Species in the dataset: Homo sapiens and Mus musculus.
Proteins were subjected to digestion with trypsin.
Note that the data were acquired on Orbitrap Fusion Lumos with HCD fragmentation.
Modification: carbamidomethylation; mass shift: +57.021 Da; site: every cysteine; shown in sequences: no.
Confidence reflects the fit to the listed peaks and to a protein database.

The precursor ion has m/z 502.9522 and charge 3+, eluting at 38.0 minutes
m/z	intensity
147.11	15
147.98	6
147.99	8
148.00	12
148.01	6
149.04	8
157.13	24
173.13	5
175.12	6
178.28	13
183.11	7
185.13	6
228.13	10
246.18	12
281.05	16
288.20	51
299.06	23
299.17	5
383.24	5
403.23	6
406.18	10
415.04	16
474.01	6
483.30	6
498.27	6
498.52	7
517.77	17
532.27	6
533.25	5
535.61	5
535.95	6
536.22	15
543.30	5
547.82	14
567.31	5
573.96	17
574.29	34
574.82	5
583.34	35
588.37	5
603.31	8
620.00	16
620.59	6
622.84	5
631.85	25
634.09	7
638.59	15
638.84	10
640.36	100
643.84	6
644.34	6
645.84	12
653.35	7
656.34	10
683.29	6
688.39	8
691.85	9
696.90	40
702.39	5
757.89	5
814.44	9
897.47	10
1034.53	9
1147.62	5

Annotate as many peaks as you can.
{"y(1) +K": 147.11, "y(2) +V": 246.18, "y(3) +H": 383.24, "y(8)^2": 483.30, "y(9)^2 +E": 547.82, "y(10)^2 +A": 583.34, "y(11)^2 +N": 640.36, "y(12)^2 +L": 696.90, "b(2) +[+43.0058]-AL": 228.13, "y(11)-17^2": 631.85, "y(12)-17^2": 688.39, "internal LNA": 299.17}

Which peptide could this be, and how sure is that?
{"[+43.0058]-ALNAEEARLLHVK": "85%"}

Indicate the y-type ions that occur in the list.
y1, y2, y3, y8, y9, y10, y11 and y12.

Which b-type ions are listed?
b2.

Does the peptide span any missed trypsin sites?
Missed sites: 1, after R8.